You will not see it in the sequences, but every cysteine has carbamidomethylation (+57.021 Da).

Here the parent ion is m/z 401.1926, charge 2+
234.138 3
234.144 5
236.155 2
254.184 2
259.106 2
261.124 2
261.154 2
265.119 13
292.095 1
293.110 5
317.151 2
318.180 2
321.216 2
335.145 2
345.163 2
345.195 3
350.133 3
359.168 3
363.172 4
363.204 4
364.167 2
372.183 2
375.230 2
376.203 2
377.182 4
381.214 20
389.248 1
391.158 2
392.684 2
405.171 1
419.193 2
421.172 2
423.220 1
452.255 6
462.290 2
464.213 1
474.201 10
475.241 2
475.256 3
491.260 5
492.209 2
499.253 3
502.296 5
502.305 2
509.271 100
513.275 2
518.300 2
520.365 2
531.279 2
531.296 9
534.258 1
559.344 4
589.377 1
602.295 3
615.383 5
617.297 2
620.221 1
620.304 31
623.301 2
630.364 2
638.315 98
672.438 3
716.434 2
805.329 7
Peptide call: YEGAFSK (prob. 98%)
Mods: none | Theoretical neutral mass: 800.3705 Da | Error: +0.2 ppm | Share of listed intensity explained: 69% | Backbone bonds with an ion: 5 of 6 | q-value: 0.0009 | Order taken from the database: S6-K7
Ion assignments:
234.144  y2
265.119  a2
293.110  b2
350.133  b3
363.204  y3-H2O
381.214  y3
392.684  precursor-NH3++
421.172  b4
452.255  y4
491.260  y5-H2O
509.271  y5
620.304  y6-H2O
638.315  y6

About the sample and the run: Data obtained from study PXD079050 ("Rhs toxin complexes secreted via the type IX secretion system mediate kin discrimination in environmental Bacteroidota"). The sample derives from Chryseobacterium nematophagum. Sample details: material: culture supernatant (secreted proteins); genotype: wild type; time: overnight culture; extract: TCA precipitation. Proteins were subjected to digestion with trypsin. The mass spectrometer used for acquisition was timsTOF HT.